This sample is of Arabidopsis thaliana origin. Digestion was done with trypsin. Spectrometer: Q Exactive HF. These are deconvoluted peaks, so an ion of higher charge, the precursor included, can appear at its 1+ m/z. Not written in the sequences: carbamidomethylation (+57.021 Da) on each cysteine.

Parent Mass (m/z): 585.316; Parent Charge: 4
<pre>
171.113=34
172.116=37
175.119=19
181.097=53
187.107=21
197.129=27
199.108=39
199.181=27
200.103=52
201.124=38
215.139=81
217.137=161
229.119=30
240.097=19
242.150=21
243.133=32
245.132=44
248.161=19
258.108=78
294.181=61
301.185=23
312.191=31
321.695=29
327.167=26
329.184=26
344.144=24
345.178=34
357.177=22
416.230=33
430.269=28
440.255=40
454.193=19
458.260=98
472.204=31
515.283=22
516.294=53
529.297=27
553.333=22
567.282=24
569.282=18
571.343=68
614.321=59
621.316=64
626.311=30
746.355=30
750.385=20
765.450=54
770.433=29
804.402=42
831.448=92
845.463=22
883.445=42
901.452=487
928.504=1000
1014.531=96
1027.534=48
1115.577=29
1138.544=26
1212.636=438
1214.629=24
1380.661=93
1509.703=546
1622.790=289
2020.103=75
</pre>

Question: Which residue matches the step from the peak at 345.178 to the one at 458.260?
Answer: The step is 113.082; leucine or isoleucine (L/I) has residue mass 113.084 and matches it.

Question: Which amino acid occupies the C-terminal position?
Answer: K (lysine).

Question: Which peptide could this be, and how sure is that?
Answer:
1. IGSSLIAQAADVPTLPW[+3.9949]SGSHVK: 0.90

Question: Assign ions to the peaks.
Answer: 901.452 is y(8) | 1212.636 is y(11) | 458.260 is b(5) | 1014.531 is y(9) | 258.108 is int(AAD) | 571.343 is b(6) | 294.181 is int(PTL-H2O) | 614.321 is y(6) | 1027.534 is b(11) | 883.445 is y(8)-H2O | 804.402 is y(7) | 440.255 is b(5)-H2O | 171.113 is b(2) | 345.178 is b(4) | 312.191 is int(PTL) | 1115.577 is y(10) | 770.433 is b(8) | 327.167 is b(4)-H2O | 553.333 is b(6)-H2O | 357.177 is int(AADV)

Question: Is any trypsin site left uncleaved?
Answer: Zero missed sites.

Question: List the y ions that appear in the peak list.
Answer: y6, y7, y8, y9, y10 and y11.

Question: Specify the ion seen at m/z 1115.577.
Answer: The m/z 1115.577 peak is y(10), meaning the last 10 residues (TLPWSGSHVK), charge 1+.

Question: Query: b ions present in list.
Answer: b2, b4, b5, b6, b8 and b11.